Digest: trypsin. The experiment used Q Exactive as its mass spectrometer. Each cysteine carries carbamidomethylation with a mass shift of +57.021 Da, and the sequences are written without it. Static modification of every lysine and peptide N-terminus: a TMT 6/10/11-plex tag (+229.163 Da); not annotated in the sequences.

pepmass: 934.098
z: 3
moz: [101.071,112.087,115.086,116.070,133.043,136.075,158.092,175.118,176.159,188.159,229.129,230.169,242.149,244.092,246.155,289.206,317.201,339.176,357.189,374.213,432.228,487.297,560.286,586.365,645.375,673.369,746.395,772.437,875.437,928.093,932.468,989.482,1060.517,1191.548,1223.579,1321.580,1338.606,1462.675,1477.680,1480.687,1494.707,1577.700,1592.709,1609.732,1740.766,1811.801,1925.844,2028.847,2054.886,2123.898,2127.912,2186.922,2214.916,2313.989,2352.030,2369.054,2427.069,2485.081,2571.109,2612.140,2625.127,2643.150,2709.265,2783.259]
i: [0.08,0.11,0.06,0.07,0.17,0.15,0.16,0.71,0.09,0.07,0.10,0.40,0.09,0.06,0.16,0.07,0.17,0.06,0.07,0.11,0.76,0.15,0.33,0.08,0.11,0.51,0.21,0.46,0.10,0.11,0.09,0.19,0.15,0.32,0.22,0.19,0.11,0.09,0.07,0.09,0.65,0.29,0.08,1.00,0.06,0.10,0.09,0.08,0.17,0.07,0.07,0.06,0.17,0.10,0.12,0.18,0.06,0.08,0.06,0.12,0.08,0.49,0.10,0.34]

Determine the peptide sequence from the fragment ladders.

Precursor m/z 934.098 at 3+ works out to 2799.272 Da neutral mass.

Start at 19.018 (water plus a proton) and follow the y series from the C-terminus:
y1 175.118: +156.100 = R
y2 246.155: +71.037 = A
y3 374.213: +128.058 = Q
y4 487.297: +113.084 = L/I
y5 586.365: +99.068 = V
y6 746.395: +160.030 = C(+57.02)
y7 875.437: +129.042 = E
y9 1060.517: +185.080 = a gap that may be A + N, or G + Q (this step gives no order)
y10 1223.579: +163.062 = Y
y11 1338.606: +115.027 = D
y12 1494.707: +156.101 = R
y13 1609.732: +115.025 = D
y ion 2028.847: +419.115 = a gap, not read here
y ion 2127.912: +99.065 = V
y ion 2369.054: +241.142 = a gap that may be L/I + Q (this step gives no order)
Last y ion to whole peptide (MH+): 431.23 = a gap that may be A + M, or D + S, after taking off the terminal +229.16 (this step gives no order)

Start at 1.007 (a proton) and follow the b series from the N-terminus:
b1 317.201: +316.194 = S with the terminal +229.16
b2 432.228: +115.027 = D
b3 560.286: +128.058 = Q
b4 673.369: +113.083 = L/I
b5 772.437: +99.068 = V
b6 932.468: +160.031 = C(+57.02)
b7 989.482: +57.014 = G
b9 1191.548: +202.066 = a gap that may be A + M, or D + S (this step gives no order)
b11 1462.675: +271.127 = a gap that may be D + R (this step gives no order)
b12 1577.700: +115.025 = D
b13 1740.766: +163.066 = Y
b14 1811.801: +71.035 = A
b15 1925.844: +114.043 = N
b16 2054.886: +129.042 = E
b17 2214.916: +160.030 = C(+57.02)
b18 2313.989: +99.073 = V
b19 2427.069: +113.080 = L/I
Spacing between the final b ion and MH+ minus water: 355.20 = a gap, not read here

Together the steps give SDQLVCG[202.066 Da]DRDYANECVLQAR, with each open stretch written as its mass. Leu and Ile weigh the same, so both are written L.

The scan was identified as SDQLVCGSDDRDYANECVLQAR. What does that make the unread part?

SD weighs 202.059, for the gap of 202.066.
Its calculated mass is 2799.275 Da, and the precursor gives 2799.272.

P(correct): 0.99
Matched peaks: 101.071: Imm-Q | 112.087: Imm-R-17 | 133.043: Imm-C(cam) | 136.075: Imm-Y | 158.092: y1-17 | 175.118: y1 | 229.129: y2-17 | 230.169: cleaved tag | 242.149: internal-QL | 244.092: internal-DQ | 246.155: y2 | 289.206: a1 | 317.201: b1 | 357.189: y3-17 | 374.213: y3 | 432.228: b2 | 487.297: y4 | 560.286: b3 | 586.365: y5 | 645.375: a4 | 673.369: b4 | 746.395: y6 | 772.437: b5 | 875.437: y7 | 928.093: prec-18^3+ | 932.468: b6 | 989.482: b7 | 1060.517: y9 | 1191.548: b9 | 1223.579: y10 | 1321.580: y11-17 | 1338.606: y11 | 1462.675: b11 | 1477.680: y12-17 | 1494.707: y12 | 1577.700: b12 | 1592.709: y13-17 | 1609.732: y13 | 1740.766: b13 | 1811.801: b14 | 1925.844: b15 | 2028.847: y17 | 2054.886: b16 | 2127.912: y18 | 2186.922: a17 | 2214.916: b17 | 2313.989: b18 | 2352.030: y20-17 | 2369.054: y20 | 2427.069: b19